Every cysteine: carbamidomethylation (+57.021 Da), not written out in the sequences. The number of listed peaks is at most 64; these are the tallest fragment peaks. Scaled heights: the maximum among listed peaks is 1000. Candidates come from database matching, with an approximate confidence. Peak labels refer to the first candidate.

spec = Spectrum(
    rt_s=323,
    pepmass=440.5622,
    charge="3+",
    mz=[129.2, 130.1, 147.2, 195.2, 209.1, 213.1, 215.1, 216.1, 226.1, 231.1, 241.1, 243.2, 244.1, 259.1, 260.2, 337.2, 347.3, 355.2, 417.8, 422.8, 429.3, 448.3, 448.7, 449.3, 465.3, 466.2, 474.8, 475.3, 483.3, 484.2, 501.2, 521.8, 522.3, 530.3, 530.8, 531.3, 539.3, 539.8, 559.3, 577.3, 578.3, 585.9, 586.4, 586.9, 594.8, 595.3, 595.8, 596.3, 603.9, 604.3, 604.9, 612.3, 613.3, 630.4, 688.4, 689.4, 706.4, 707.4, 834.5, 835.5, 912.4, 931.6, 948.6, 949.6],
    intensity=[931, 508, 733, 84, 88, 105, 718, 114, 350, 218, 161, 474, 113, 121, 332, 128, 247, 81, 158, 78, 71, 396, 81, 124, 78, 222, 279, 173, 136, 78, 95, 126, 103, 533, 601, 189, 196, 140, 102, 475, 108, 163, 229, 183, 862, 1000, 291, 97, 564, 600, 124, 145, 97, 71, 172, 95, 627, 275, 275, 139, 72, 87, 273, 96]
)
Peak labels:
| m/z | ion |
|---|---|
| 129.2 | y1-H2O |
| 147.2 | y1 |
| 215.1 | a2 |
| 706.4 | y6 |
| 530.8 | b9 2+ |
| 603.9 | y10 2+ |
| 577.3 | y5 |
| 243.2 | b2 |
| 448.3 | y4 |
| 260.2 | y2 |
| 474.8 | y8 2+ |
| 834.5 | y7 |
| 707.4 | y6 13C |
| 948.6 | y8 |
| 347.3 | y3 |
| 539.3 | y9 2+ |
| 688.4 | y6-H2O |
| 417.8 | y7 2+ |
| 835.5 | y7 13C |
| 521.8 | b9-H2O 2+ |
| 578.3 | y5 13C |
| 559.3 | y5-H2O |
| 949.6 | y8 13C |
| 689.4 | y6-H2O 13C |
| 931.6 | y8-NH3 |
Potential peptides:
* IEENKEETSLK 99%
Mods: none; Elemental formula: C55H94N14O23; Explained intensity: 51%; Cleavages seen: 10 of 10; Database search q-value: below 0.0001; Protein's organism: Nitrosopumilus maritimus; Measured neutral mass: 1318.665 Da

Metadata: The biological material was derived from Nitrosopumilus maritimus SCM1. Conditions of this sample: strain: SCM1; material: whole cells; medium: trace metal clean medium with 1 mM ammonia. The protease used was trypsin. Measured on Orbitrap Fusion. Low-resolution MS/MS; allow 0.5 m/z on fragment masses.